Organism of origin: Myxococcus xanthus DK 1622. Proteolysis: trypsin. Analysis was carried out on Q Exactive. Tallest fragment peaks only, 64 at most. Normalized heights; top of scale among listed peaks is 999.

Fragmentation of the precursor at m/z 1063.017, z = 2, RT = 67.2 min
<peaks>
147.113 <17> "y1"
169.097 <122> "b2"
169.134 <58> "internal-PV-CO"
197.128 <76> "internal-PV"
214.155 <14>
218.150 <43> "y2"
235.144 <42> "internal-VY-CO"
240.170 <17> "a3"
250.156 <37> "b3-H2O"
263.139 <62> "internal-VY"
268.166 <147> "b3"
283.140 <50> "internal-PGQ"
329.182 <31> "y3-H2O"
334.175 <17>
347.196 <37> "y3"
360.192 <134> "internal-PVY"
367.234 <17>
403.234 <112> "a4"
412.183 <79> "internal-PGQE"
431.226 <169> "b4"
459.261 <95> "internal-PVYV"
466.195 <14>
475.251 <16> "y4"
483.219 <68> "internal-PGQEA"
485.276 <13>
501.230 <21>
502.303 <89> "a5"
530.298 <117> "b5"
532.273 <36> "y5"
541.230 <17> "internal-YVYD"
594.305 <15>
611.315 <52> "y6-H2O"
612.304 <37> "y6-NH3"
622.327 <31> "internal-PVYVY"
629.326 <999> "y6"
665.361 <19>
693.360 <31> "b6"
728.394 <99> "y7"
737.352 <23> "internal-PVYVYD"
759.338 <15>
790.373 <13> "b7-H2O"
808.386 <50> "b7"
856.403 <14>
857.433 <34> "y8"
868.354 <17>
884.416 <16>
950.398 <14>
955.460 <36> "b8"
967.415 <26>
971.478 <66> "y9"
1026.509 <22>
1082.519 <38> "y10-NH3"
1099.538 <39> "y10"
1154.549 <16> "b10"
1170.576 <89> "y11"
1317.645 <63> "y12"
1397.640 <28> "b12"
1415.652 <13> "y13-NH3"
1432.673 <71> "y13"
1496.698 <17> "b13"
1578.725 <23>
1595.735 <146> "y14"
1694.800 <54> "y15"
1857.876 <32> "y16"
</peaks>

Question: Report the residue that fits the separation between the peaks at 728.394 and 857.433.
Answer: The two peaks differ by 129.039; this matches glutamate (E), residue mass 129.043.

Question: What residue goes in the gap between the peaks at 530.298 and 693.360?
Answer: The difference is 163.062, which corresponds to tyrosine (Y), residue mass 163.063.

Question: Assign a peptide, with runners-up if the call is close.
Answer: {"APVYVYDFAQNEVPGQEAK": "near certain"}

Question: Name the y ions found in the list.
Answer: y1, y2, y3, y4, y5, y6, y7, y8, y9, y10, y11, y12, y13, y14, y15 and y16.

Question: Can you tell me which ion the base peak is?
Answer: m/z: 629.326 | Ion: y6 | Description: the last 6 residues (PGQEAK), charge 1+

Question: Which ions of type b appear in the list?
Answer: b2, b3, b4, b5, b6, b7, b8, b10, b12 and b13.